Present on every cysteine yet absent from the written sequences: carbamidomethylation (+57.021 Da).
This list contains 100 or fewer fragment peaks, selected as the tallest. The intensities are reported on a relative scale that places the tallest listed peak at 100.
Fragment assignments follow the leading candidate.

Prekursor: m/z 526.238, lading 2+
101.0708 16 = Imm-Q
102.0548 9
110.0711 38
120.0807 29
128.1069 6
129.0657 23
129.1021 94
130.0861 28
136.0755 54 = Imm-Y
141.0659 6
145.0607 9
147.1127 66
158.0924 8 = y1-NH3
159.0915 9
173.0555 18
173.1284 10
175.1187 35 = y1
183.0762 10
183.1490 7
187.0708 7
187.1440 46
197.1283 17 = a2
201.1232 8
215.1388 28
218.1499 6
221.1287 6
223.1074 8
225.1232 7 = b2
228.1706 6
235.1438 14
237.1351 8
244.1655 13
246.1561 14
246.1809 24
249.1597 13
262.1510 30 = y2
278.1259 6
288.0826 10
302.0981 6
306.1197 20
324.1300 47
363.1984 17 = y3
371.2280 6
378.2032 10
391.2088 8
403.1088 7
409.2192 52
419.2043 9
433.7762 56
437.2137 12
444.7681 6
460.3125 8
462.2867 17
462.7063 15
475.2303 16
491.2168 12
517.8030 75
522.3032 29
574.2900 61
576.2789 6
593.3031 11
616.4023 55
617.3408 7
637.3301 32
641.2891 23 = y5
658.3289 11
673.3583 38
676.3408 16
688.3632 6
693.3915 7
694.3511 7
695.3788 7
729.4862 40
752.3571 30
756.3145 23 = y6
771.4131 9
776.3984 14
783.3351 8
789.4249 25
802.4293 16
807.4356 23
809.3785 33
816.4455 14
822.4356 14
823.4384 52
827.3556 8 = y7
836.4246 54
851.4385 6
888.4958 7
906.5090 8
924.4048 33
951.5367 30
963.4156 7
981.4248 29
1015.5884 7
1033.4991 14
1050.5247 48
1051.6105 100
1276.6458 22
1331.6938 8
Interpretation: (pyro)-QLADDYTSR [good]
Mods: cyclisation to pyroglutamate on the N-terminus
Formula: C44H66N12O18
Monoisotopic mass: 1050.4618 Da
Intensity explained: 11%
Cleavages seen: 6 of 8
Measured neutral mass: 1050.461 Da
Residues whose order the peaks leave open: Q1-L2, D5-Y6

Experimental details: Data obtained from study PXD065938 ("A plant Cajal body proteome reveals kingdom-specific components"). The sample comes from Nicotiana benthamiana. Recorded for this sample: material: leaf nuclear fractions and isolated Cajal bodies; extract: fluorescence-activated sorted nuclei and particles, crosslink reversed; method: label-free, Orbitrap Exploris 480, top20 HCD; pooled peak list. Protease used: trypsin. Peaks come from MaxQuant's processed lists, in which most multiply charged fragments are given as 1+.